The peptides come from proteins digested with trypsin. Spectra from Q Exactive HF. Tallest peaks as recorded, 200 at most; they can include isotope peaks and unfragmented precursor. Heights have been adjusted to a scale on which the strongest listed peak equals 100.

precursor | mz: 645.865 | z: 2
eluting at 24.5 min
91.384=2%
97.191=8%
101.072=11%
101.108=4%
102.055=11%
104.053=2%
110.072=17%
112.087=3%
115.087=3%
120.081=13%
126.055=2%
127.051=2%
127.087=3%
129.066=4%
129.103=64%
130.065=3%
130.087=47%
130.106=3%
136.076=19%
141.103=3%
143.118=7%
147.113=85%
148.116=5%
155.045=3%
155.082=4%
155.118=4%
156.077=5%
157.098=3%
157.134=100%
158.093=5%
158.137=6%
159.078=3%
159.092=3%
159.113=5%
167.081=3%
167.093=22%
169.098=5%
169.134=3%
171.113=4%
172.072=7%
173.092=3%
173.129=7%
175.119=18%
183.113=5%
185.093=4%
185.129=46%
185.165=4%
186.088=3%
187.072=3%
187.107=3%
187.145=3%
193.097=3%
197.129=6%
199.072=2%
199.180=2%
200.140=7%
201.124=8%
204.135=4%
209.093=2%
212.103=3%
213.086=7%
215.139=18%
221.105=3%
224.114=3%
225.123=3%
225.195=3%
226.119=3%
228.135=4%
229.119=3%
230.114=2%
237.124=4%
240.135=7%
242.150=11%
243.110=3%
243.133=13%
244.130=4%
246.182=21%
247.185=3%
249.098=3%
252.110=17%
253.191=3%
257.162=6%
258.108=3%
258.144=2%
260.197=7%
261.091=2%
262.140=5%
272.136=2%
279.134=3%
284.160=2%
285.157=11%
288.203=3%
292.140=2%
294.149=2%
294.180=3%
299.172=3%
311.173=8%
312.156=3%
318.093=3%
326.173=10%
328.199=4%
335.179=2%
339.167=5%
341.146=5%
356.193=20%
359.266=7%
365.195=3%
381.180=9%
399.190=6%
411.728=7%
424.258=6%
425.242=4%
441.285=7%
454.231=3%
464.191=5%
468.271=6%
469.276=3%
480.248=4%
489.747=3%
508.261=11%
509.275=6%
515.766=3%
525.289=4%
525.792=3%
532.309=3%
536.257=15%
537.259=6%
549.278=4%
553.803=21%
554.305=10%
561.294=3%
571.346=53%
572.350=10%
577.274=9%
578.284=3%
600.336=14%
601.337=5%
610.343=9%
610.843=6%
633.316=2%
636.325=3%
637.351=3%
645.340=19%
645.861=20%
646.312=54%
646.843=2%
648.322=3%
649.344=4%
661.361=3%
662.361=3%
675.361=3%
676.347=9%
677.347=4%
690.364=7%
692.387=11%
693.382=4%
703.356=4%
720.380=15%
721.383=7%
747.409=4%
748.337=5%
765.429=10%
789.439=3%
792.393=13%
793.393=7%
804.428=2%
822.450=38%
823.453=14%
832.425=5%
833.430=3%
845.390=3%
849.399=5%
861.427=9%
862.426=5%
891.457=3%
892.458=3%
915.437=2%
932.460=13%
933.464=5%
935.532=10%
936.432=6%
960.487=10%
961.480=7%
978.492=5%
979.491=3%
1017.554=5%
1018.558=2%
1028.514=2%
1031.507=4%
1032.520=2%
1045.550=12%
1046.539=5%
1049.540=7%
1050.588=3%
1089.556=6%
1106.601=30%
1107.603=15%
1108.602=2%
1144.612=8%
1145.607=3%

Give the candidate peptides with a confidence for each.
{"ALGNIGH[+57.0215]PDIVK": "90%"}

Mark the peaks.
  157.134 a2
  147.113 y1
  129.103 y1-H2O
  571.346 y5
  130.087 y1-NH3
  185.129 b2
  822.450 y7
  1106.601 y10
  246.182 y2
  553.803 y10 2+
  645.861 parent 2+
  356.193 b4
  252.110 GH[+57.0215] internal
  110.072 H immonium
  1107.603 y10 isotope
  720.380 b7
  823.453 y7 isotope
  932.460 b9
  1045.550 b10
  242.150 b3
  285.157 LGN internal
  692.387 a7
  572.350 y5 isotope
  935.532 y8
  554.305 y10 2+ isotope
  326.173 PDI internal
  765.429 y6
  610.343 y11 2+
  1144.612 b11
  201.124 DI-CO internal
  213.086 PD internal
  172.072 GN internal
  200.140 NI-CO internal
  359.266 y3
  143.118 LG-CO internal
  721.383 b7 isotope
  411.728 y7 2+
  610.843 y11 2+ isotope
  509.275 b6-NH3
  468.271 y8 2+
  158.137 a2 isotope
  464.191 GH[+57.0215]PD internal
  933.464 b9 isotope
  148.116 y1 isotope
  339.167 b4-NH3
  1017.554 a10
  425.242 PDIV internal
  171.113 LG internal
  101.108 K immonium
  525.289 y9 2+
  328.199 a4
  703.356 b7-NH3
  228.135 NI internal
  185.093 PD-CO internal
  224.114 GH[+57.0215]-CO internal
  637.351 parent-NH3 2+
  365.195 IGH[+57.0215] internal
  525.792 y9 2+ isotope
  1145.607 b11 isotope
  130.106 y1-H2O isotope
  247.185 y2 isotope
  229.119 DI internal
  292.140 H[+57.0215]P internal
  1018.558 a10 isotope
  1108.602 y10 2nd isotope
  1028.514 b10-NH3
  915.437 b9-NH3